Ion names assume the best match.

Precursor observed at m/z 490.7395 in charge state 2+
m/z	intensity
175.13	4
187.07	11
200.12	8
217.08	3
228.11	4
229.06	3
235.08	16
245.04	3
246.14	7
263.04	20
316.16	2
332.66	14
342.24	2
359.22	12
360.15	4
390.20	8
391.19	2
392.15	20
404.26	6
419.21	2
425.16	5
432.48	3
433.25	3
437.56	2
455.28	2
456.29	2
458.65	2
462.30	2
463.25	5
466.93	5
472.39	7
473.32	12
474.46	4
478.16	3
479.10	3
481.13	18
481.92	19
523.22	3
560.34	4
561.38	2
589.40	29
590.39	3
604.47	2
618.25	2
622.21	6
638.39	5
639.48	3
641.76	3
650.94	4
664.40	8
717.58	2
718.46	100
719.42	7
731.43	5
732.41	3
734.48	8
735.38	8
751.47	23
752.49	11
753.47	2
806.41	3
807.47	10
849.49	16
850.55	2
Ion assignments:
ion	m/z
y1	175.13
y2	246.14
y3	359.22
y5	589.40
y6	718.46
y7	849.49
b2	263.04
b3	392.15
b5	622.21
b6	735.38
b7	806.41
y2-18	228.11
y3-17	342.24
b2-18	245.04
a2	235.08
a4	463.25
y4-17 or b4-18	473.32
p-18^2+	481.92
y3 iso1	360.15
y5 iso1	590.39
y6 iso1	719.42
y7 iso1	850.55
Suggested sequence: MMEVMLAR (0.99)
PTMs: none
Monoisotopic mass: 979.4653 Da
Error: -0.9 ppm
Cleavages seen: 6 of 7

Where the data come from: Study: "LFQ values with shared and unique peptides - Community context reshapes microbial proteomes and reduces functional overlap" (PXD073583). Conditions of this sample: medium: YCFA medium. Protease used: trypsin. The data were collected using CID fragmentation. The fragment scans are low resolution (about ±0.5 m/z).